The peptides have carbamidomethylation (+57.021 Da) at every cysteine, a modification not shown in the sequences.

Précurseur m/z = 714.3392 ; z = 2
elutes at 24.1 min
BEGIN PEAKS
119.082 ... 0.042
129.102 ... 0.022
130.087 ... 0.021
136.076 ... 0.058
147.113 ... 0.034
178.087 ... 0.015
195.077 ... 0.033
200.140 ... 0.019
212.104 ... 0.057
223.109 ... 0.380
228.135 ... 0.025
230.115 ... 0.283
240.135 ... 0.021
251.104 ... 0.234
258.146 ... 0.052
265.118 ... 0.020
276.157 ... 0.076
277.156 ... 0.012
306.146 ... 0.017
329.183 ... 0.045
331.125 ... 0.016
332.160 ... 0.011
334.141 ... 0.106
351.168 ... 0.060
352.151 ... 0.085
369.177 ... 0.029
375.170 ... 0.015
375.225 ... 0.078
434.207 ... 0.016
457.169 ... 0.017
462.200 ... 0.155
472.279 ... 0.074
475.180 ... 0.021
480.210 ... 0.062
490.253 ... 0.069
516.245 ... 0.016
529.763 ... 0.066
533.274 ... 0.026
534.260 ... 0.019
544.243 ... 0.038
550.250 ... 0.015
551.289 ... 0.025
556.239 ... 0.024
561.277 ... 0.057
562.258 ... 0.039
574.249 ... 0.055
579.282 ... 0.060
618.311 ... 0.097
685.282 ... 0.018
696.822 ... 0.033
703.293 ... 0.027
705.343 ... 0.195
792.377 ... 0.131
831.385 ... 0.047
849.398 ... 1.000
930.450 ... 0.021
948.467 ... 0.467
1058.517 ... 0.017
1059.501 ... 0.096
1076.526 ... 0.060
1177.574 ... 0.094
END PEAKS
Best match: SYTQVGSSGADVEK 99%
Modifications: none
Molecular formula: C59H94N16O25
Monoisotopic mass: 1426.6576 Da
Bonds covered: 11 of 13
Species: Homo sapiens
Neutral mass: 1426.664 Da
Assigned peaks:
BEGIN PEAKS
119.082 ... 0.042 <?>
129.102 ... 0.022 <y1-H2O>
130.087 ... 0.021 <y1-NH3>
136.076 ... 0.058 <immonium Y>
147.113 ... 0.034 <y1>
178.087 ... 0.015 <?>
195.077 ... 0.033 <?>
200.140 ... 0.019 <internal QV-CO>
212.104 ... 0.057 <internal TQ-H2O>
223.109 ... 0.380 <a2>
228.135 ... 0.025 <internal QV>
230.115 ... 0.283 <internal TQ>
240.135 ... 0.021 <?>
251.104 ... 0.234 <b2>
258.146 ... 0.052 <y2-H2O>
265.118 ... 0.020 <internal YT>
276.157 ... 0.076 <y2>
277.156 ... 0.012 <?>
306.146 ... 0.017 <?>
329.183 ... 0.045 <internal TQV>
331.125 ... 0.016 <internal SGAD>
332.160 ... 0.011 <?>
334.141 ... 0.106 <b3-H2O>
351.168 ... 0.060 <?>
352.151 ... 0.085 <b3>
369.177 ... 0.029 <?>
375.170 ... 0.015 <?>
375.225 ... 0.078 <y3>
434.207 ... 0.016 <?>
457.169 ... 0.017 <?>
462.200 ... 0.155 <b4-H2O>
472.279 ... 0.074 <?>
475.180 ... 0.021 <?>
480.210 ... 0.062 <b4>
490.253 ... 0.069 <y4>
516.245 ... 0.016 <?>
529.763 ... 0.066 <y11-H2O^2>
533.274 ... 0.026 <?>
534.260 ... 0.019 <?>
544.243 ... 0.038 <?>
550.250 ... 0.015 <?>
551.289 ... 0.025 <?>
556.239 ... 0.024 <?>
561.277 ... 0.057 <?>
562.258 ... 0.039 <b5-NH3>
574.249 ... 0.055 <?>
579.282 ... 0.060 <b5>
618.311 ... 0.097 <y6>
685.282 ... 0.018 <?>
696.822 ... 0.033 <?>
703.293 ... 0.027 <?>
705.343 ... 0.195 <y7>
792.377 ... 0.131 <y8>
831.385 ... 0.047 <y9-H2O>
849.398 ... 1.000 <y9>
930.450 ... 0.021 <y10-H2O>
948.467 ... 0.467 <y10>
1058.517 ... 0.017 <y11-H2O>
1059.501 ... 0.096 <y11-NH3>
1076.526 ... 0.060 <y11>
1177.574 ... 0.094 <y12>
END PEAKS

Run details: Material from Homo sapiens was analysed. The data were collected using HCD fragmentation.